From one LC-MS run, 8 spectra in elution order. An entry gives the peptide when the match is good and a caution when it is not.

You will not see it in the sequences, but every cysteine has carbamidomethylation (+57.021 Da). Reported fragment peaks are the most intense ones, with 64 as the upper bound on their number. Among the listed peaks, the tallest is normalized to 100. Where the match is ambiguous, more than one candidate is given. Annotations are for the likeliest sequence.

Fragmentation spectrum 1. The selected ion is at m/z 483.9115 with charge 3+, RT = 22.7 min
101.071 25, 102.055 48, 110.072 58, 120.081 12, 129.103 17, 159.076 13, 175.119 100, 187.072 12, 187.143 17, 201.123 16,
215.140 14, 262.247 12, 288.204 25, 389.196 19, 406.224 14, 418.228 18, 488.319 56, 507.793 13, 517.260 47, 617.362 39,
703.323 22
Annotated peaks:
175.119  y1
288.204  y2
488.319  y4
617.362  y5
389.196  b3
517.260  b4
703.323  b6
159.076  internal-AD-CO
187.072  internal-AD
201.123  internal-SI
101.071  Q immonium
102.055  E immonium
Sequence: RTMQADEESIIR at M+1
Posterior probability: 90%
Formula: C58H101N19O22S
Monoisotopic mass: 1447.7089 Da

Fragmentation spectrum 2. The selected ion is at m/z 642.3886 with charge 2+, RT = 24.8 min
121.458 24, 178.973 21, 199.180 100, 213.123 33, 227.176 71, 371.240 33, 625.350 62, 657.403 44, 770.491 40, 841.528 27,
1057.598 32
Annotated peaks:
371.240  y3
657.403  y6
770.491  y7
841.528  y8
1057.598  y10
227.176  b2
199.180  a2
Sequence: ILESALTGKPVR
Posterior probability: 45%
Alternative assignments: ILESAITGKPVR - 45%
Leucine and isoleucine cannot be told apart here.

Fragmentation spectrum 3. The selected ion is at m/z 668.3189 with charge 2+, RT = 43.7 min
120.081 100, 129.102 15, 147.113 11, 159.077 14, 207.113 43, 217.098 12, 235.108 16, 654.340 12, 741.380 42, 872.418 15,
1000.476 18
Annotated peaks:
147.113  y1
654.340  y6
741.380  y7
872.418  y8
1000.476  y10
235.108  b2
129.102  y1-H2O
217.098  b2-H2O
207.113  a2
159.077  internal-TG
120.081  F immonium
Sequence: FSTGAMSYGSISK
Posterior probability: 99%
Formula: C58H90N14O20S
Monoisotopic mass: 1334.6177 Da
Precursor error: +4.2 ppm
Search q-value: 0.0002

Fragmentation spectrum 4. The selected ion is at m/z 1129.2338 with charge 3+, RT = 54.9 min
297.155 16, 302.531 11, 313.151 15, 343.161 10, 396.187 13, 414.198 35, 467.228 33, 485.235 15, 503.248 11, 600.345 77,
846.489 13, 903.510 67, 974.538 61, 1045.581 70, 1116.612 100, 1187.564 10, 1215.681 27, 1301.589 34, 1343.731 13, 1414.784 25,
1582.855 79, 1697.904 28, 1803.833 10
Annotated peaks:
600.345  y5
846.489  y7
903.510  y8
974.538  y9
1045.581  y10
1116.612  y11
1215.681  y12
1343.731  y13
1414.784  y14
1582.855  y16
1697.904  y17
503.248  b6
1803.833  b18
313.151  b4-H2O
414.198  b5-H2O
485.235  b6-H2O
Sequence: AASTTAPSEAQHTNAHIDPAAQVAAAGFVPVQTR
Posterior probability: 90%
Formula: C145H229N45O49
Monoisotopic mass: 3384.6811 Da
Precursor error: -0.4 ppm
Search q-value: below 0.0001

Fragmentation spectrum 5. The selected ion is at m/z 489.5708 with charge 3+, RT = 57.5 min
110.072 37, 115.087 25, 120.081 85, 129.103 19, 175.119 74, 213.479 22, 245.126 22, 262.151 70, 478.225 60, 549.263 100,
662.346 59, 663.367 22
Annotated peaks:
175.119  y1
262.151  y2
478.225  y4
549.263  y5
662.346  y6
245.126  y2-NH3
120.081  F immonium
Sequence: FGPMSDAVIASESR
Posterior probability: 90%
Formula: C62H99N17O22S
Monoisotopic mass: 1465.6871 Da
Precursor error: +2.3 ppm
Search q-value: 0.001

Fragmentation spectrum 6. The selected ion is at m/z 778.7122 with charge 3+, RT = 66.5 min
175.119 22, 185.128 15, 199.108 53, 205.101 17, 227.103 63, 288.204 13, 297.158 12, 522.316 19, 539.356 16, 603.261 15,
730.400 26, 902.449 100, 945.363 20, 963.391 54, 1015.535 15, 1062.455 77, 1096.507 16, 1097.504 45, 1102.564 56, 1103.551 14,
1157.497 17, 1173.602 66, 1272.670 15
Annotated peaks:
175.119  y1
730.400  y6
902.449  y8
1015.535  y9
1102.564  y10
1173.602  y11
1272.670  y12
603.261  b5
963.391  b9
1062.455  b10
Sequence: MRAEDSEGSVVASLGDFGHLTR
Posterior probability: 90%
Formula: C97H156N30O35S
Monoisotopic mass: 2333.1070 Da
Precursor error: +3.3 ppm
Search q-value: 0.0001

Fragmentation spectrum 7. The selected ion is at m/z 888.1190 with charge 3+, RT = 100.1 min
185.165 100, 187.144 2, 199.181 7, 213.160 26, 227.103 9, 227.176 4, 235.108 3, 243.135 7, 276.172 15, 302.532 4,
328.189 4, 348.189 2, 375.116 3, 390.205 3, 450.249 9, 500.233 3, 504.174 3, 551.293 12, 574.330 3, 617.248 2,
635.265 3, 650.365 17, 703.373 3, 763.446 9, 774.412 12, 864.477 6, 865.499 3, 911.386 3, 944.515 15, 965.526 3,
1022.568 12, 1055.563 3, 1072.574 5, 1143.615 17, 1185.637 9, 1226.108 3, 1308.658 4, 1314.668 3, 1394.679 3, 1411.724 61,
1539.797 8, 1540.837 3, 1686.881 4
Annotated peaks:
450.249  y4
551.293  y5
650.365  y6
763.446  y7
864.477  y8
965.526  y9
1022.568  y10
1185.637  y11
1314.668  y12
1411.724  y13
1539.797  y14
1686.881  y15
213.160  b2
328.189  b3
500.233  b5
1394.679  y13-NH3
185.165  a2
227.103  internal-PE
235.108  internal-SF
243.135  internal-LE
276.172  internal-FK
348.189  internal-SFL
375.116  internal-DGDS
390.205  internal-FLE
Sequence: LVDGDSFLEFKPEYGTTLVTGFAR
Posterior probability: 99%
Formula: C123H184N28O38
Monoisotopic mass: 2661.3326 Da
Precursor error: +1.0 ppm
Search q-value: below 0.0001

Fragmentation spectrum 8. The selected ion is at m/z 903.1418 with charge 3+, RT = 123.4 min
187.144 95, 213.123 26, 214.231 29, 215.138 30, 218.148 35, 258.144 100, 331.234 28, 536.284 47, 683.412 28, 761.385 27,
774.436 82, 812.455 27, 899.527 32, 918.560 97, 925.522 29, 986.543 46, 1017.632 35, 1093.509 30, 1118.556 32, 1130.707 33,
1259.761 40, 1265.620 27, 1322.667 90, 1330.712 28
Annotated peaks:
218.148  y2
331.234  y3
774.436  y7
1118.556  y10
1265.620  y11
1322.667  y12
761.385  y14^2+
258.144  b3
683.412  b8
812.455  b9
925.522  b10
Sequence: TGVVAAALELFNAQGFDQTSVEQIAK
Posterior probability: 90%
Formula: C120H191N31O40
Monoisotopic mass: 2706.3865 Da
Precursor error: +6.3 ppm
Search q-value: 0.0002

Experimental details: Organism: Microbacterium sp. Sample details: strain: HG3. Protease used: trypsin. Data acquired on Q Exactive HF.